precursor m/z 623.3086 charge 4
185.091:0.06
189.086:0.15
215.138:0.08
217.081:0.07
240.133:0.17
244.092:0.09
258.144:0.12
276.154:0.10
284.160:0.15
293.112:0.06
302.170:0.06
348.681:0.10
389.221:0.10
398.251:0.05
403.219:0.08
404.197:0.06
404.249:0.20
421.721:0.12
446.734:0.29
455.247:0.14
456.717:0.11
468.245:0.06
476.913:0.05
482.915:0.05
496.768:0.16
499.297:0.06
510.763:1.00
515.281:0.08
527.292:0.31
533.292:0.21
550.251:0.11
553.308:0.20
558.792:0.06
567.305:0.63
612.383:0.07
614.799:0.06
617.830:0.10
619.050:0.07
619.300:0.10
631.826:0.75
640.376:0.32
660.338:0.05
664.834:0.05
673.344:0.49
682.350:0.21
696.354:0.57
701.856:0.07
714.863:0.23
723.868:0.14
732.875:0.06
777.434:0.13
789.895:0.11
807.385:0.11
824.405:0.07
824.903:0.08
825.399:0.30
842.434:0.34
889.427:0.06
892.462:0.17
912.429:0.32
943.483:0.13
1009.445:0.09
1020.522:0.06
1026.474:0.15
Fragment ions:
276.154,y2
404.249,y3
533.292,y4
696.354,y5
348.681,y5^2
825.399,y6
912.429,y7
456.717,y7^2
1026.474,y8
398.251,b3
527.292,b4
640.376,b5
777.434,b6
389.221,b6^2
892.462,b7
446.734,b7^2
1020.522,b8
510.763,b8^2
567.305,b9^2
631.826,b10^2
682.350,b11^2
732.875,b12^2
789.895,b13^2
258.144,y2-H2O
515.281,y4-H2O
807.385,y6-H2O
404.197,y6-H2O^2
1009.445,y8-NH3
558.792,b9-NH3^2
673.344,b11-H2O^2
723.868,b12-H2O^2
824.405,b14-H2O^2
824.903,b14-NH3^2
889.427,b15-NH3^2
499.297,a4
612.383,a5
619.050,parent-NH3^4
189.086,int. SE-CO
217.081,int. SE
244.092,int. DQ
293.112,int. EY
550.251,int. EYEK
619.300,parent-NH3^4 M+1
Likeliest peptide: RIQEIHDQLETTNSEYEKEK (very strong)
Mods: none; Precursor mass error: +0.8 ppm; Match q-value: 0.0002; Protein match: 60 kDa heat shock protein, mitochondrial (hspd1.L, A0A1L8EX90); Taxon: Xenopus laevis; Observed mass: 2489.205 Da

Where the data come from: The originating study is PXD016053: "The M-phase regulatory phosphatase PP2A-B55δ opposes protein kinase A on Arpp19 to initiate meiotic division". Organism: Xenopus laevis. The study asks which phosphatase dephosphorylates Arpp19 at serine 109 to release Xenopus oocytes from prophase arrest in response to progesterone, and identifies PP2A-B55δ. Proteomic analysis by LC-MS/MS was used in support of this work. Cleavage enzyme: trypsin. Run on Q Exactive Plus.